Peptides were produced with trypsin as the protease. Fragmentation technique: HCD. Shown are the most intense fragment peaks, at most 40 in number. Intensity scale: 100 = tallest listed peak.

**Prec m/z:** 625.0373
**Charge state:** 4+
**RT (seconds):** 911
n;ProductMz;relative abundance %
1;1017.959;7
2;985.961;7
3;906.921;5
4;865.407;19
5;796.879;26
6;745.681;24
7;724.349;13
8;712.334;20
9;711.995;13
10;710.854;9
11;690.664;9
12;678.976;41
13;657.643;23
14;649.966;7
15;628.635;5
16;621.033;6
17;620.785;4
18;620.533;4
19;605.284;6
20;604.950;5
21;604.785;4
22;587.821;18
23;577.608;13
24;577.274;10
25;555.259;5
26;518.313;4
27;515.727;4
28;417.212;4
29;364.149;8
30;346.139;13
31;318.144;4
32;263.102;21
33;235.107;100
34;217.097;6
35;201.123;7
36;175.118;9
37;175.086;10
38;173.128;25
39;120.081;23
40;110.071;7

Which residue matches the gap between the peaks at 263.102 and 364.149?
gap=101.047; residue=threonine (T); residue mass=101.048

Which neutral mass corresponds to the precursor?
2496.120 Da, i.e. (m/z − 1.00728) × 4.

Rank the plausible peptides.
DFTVSAM[+15.9949]HGDMDQKERDVIMR
Chance of being right: 99%

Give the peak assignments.
175.118 → y1
518.313 → y4
587.821 → y9^2
710.854 → y11^2
796.879 → y13^2
865.407 → y14^2
577.274 → y14^3
649.966 → y16^3
1017.959 → y17^2
678.976 → y17^3
711.995 → y18^3
745.681 → y19^3
263.102 → b2
364.149 → b3
985.961 → y17-CH4SO^2
346.139 → b3-H2O
235.107 → a2
620.533 → precursor-H2O^4
620.785 → precursor-NH3^4
173.128 → internal-TV-CO
201.123 → internal-TV
110.071 → Imm-H
120.081 → Imm-F
577.608 → y14^3 M+1
621.033 → precursor-NH3^4 M+1
712.334 → y18^3 M+1

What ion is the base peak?
The peak at m/z 235.107 is assigned to a2, which represents the first 2 residues (DF), charge 1+, minus CO.